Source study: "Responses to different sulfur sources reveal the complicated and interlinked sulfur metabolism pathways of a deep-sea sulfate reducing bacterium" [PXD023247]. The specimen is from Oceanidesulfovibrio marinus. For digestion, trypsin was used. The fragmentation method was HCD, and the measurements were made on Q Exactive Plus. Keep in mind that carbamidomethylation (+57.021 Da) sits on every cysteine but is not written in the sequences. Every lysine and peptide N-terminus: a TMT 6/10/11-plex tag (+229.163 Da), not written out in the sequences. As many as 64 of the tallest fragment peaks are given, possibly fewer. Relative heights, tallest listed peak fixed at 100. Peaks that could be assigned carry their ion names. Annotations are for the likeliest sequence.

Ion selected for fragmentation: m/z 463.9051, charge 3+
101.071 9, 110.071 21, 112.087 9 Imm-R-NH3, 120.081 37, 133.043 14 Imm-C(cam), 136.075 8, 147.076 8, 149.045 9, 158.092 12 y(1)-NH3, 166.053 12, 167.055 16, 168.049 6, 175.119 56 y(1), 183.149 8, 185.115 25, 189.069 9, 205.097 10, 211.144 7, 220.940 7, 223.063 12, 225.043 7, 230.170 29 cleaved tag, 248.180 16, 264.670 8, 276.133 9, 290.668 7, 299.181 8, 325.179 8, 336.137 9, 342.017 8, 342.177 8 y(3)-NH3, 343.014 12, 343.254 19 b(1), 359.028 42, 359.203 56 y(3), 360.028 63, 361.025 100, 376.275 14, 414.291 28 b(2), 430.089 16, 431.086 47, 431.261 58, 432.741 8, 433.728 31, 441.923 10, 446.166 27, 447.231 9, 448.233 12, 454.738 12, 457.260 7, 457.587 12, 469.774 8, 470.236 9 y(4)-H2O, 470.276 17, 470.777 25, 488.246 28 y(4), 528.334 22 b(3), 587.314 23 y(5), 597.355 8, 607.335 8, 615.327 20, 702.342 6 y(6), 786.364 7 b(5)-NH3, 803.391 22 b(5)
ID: LANCDVEPSR (prob. 99%)
Calculated mass: 1388.6921 Da
Error: +1.0 ppm
Explained intensity: 29%
Bond coverage: 8 of 9
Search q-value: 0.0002